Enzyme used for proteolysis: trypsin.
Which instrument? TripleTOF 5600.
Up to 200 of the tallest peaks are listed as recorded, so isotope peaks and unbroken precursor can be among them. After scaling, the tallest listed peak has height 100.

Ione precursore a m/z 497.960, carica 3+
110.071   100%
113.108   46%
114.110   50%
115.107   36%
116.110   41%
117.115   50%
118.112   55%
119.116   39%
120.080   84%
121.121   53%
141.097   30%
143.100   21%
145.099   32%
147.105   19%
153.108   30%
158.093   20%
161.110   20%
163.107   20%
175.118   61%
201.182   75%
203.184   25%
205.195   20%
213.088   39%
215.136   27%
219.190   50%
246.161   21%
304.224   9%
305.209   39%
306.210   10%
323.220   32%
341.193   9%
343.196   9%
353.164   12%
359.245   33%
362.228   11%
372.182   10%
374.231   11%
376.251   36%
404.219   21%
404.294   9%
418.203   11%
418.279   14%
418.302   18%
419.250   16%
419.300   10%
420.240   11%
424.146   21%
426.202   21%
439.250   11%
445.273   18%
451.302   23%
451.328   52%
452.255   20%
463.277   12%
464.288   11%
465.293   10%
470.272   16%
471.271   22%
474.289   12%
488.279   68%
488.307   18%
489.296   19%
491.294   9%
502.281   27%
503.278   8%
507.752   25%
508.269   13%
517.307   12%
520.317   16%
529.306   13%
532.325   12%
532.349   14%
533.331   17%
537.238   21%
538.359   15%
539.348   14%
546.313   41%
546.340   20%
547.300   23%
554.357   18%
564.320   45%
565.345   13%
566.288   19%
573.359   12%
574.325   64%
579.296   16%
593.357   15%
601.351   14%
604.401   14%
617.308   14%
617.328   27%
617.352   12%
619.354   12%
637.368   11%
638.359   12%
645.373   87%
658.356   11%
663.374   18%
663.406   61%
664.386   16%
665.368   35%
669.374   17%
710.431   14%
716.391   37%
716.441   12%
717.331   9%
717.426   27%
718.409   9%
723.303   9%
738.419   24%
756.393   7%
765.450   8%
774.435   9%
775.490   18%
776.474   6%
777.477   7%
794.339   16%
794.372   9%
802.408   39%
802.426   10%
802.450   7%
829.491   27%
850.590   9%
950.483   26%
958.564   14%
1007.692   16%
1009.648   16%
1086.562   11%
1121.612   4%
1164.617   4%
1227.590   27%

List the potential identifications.
[+304.2054]-ASTVIAAGLTQR
How sure: 0.99

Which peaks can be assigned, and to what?
reporter ion 113.108
reporter ion 114.110
reporter ion 115.107
reporter ion 116.110
reporter ion 117.115
reporter ion 118.112
reporter ion 119.116
reporter ion 121.121
y1-NH3 158.093
y1 175.118
whole tag 305.209
whole tag isotope 306.210
internal LTQ 343.196
b1 376.251
y3 404.219
b2-H2O 445.273
b2 463.277
y4 517.307
b3-H2O 546.313
b3 564.320
y5 574.325
y6 645.373
b4 663.406
y7 716.391
b5 776.474
y8 829.491

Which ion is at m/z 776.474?
The annotation at m/z 776.474 is b5, which stands for the first 5 residues (ASTVI), charge 1+.